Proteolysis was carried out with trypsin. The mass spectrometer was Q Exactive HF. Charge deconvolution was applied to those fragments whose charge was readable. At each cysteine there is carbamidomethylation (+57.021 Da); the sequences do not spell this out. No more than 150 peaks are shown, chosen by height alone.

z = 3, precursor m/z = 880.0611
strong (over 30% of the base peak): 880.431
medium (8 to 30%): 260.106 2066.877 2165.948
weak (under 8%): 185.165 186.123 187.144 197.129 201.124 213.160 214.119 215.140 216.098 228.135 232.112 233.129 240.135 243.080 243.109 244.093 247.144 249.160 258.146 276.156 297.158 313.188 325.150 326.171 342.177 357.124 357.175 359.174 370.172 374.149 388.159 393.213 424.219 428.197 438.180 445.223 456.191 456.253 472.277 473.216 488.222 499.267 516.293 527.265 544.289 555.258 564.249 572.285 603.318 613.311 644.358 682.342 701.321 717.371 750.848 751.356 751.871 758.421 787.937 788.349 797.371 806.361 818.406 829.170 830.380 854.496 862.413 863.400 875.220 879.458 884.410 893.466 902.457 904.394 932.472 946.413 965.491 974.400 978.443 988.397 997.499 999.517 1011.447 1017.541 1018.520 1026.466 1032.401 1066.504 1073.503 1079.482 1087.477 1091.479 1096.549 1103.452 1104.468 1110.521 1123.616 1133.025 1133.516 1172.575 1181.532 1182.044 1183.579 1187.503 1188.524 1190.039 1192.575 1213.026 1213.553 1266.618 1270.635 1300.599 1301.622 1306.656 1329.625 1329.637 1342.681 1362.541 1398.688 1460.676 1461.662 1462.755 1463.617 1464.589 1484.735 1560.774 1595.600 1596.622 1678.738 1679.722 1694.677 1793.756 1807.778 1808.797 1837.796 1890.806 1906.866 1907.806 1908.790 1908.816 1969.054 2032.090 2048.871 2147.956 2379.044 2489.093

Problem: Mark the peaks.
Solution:
m/z 276.16: y2 +EK
m/z 472.28: y4 +PV
m/z 603.32: y5 +M
m/z 717.37: y6 +N
m/z 818.41: y7 +T
m/z 978.44: y8 +C
m/z 1079.48: y9 +T
m/z 1192.58: y10 +L
m/z 1329.63: y11 +H
m/z 1460.68: y12 +M
m/z 1678.74: y14 +SM
m/z 1807.78: y15 +E
m/z 904.39: y15 2+
m/z 1906.87: y16 +V
m/z 2066.88: y17 +C
m/z 2165.95: y18 +V
m/z 1133.03: y19 2+ +V
m/z 2379.04: y20 +N
m/z 1190.04: y20 2+
m/z 260.11: b2 +MQ
m/z 374.15: b3 +N
m/z 473.22: b4 +V
m/z 572.29: b5 +V
m/z 258.15: y2-H2O
m/z 2048.87: y17-H2O
m/z 2147.96: y18-H2O
m/z 1181.53: y20-NH3 2+
m/z 2489.09: y21-H2O
m/z 243.08: b2-NH3
m/z 357.12: b3-NH3
m/z 456.19: b4-NH3
m/z 555.26: b5-NH3
m/z 232.11: a2
m/z 445.22: a4
m/z 544.29: a5
m/z 186.12: internal-NV-CO
m/z 187.14: internal-LT-CO
m/z 197.13: internal-PV
m/z 214.12: internal-NV
m/z 215.14: internal-LT
m/z 216.10: internal-TN
m/z 243.11: internal-QN
m/z 313.19: internal-NVV
m/z 326.17: internal-PVE
m/z 342.18: internal-QNV
m/z 359.17: internal-VVC
m/z 1182.04: y20-NH3 2+ iso1

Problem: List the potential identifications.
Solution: {"MQNVVCVESMMHLTCTNMPVEK": 0.99}